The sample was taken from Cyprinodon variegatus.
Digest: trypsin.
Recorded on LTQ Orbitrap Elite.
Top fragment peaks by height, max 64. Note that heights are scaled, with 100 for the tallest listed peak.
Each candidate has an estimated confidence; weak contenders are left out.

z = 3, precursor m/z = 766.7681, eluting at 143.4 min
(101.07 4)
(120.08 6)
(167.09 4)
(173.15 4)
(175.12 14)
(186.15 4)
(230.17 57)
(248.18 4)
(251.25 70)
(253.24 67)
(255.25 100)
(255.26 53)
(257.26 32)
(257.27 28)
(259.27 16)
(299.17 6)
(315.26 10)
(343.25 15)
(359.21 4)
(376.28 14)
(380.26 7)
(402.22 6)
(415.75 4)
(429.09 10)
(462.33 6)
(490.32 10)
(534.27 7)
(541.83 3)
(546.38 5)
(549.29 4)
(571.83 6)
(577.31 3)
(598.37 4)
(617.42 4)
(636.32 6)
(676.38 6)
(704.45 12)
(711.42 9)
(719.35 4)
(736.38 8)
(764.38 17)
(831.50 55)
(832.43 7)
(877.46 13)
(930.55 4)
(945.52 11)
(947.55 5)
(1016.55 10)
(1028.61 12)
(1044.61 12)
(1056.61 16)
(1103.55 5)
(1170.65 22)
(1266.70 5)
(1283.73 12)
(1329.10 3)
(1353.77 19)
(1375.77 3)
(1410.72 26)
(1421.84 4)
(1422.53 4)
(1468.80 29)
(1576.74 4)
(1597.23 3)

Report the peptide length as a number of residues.
A total of 17 residues.

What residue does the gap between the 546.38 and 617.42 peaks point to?
A difference of 71.04 is observed; it matches alanine (A), residue mass 71.04.

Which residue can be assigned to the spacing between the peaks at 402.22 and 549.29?
Between the peaks lies a gap of 147.07, matching phenylalanine (F), for which the residue mass is 147.07.

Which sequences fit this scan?
[+229.1629]-GDFSQLPELH[+57.0215]ALSAGLK[+229.1629] [highly likely, 90%]

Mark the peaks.
- imm(Q), 101.07
- imm(F), 120.08
- tag ion, 230.17
- y1, 376.28
- b2, 402.22
- y8 2+, 541.83
- y3, 546.38
- b3, 549.29
- y9 2+, 598.37
- y4, 617.42
- b4, 636.32
- y5, 704.45
- y11 2+, 711.42
- a5, 736.38
- b5, 764.38
- b13-H2O 2+, 832.43
- b6, 877.46
- b8, 1103.55
- b10, 1410.72
- y11, 1421.84

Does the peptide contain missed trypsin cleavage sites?
Missed sites: 0.